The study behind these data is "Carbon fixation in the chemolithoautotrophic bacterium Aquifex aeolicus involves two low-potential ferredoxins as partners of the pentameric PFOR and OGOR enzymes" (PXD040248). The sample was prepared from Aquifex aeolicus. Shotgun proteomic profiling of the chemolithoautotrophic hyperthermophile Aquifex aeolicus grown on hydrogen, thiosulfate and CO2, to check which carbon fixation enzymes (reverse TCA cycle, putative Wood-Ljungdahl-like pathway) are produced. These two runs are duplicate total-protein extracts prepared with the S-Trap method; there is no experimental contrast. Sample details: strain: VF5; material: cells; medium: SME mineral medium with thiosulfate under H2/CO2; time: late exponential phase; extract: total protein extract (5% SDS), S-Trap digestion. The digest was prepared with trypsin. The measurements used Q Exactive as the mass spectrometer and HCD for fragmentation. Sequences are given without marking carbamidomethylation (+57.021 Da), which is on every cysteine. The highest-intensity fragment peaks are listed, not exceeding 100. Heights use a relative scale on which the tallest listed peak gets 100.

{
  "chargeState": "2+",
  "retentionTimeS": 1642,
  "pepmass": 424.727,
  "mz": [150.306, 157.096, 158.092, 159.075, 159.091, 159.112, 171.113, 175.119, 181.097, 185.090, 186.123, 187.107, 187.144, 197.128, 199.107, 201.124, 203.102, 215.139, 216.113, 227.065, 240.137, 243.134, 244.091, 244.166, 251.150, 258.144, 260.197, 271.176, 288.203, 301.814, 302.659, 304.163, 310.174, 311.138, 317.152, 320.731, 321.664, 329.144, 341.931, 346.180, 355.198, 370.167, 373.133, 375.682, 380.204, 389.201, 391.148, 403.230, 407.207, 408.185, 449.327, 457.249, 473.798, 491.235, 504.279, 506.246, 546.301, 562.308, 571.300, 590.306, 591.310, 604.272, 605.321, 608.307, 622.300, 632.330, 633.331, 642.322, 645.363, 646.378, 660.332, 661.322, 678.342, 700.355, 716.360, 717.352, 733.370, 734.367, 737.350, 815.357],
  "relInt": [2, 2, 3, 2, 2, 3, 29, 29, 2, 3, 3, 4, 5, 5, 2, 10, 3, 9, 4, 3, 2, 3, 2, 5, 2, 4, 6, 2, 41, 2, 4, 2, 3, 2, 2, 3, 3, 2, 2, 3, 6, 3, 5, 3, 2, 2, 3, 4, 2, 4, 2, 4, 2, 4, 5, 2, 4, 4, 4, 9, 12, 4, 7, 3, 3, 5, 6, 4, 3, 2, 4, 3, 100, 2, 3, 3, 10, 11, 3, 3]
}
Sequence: AVSSTDLR, confident, 99%
Molecular formula: C34H61N11O14
Calculated mass: 847.4399 Da
Explained intensity: 51%
Bond coverage: 6 of 7
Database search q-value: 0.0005
Protein match: Signal recognition particle protein (ffh, O67615)
Protein positions: 127-134
Termini: one end was not made by the enzyme
Order taken from the database: A1-V2
Fragment annotation: {"158.092": "y1-NH3", "159.112": "VS-CO internal", "171.113": "b2", "175.119": "y1", "187.107": "VS internal", "240.137": "b3-H2O", "258.144": "b3", "271.176": "y2-NH3", "288.203": "y2", "380.204": "y7-H2O++", "391.148": "SSTD internal", "403.230": "y3", "504.279": "y4", "591.310": "y5", "660.332": "y6-H2O", "661.322": "y6-NH3", "678.342": "y6"}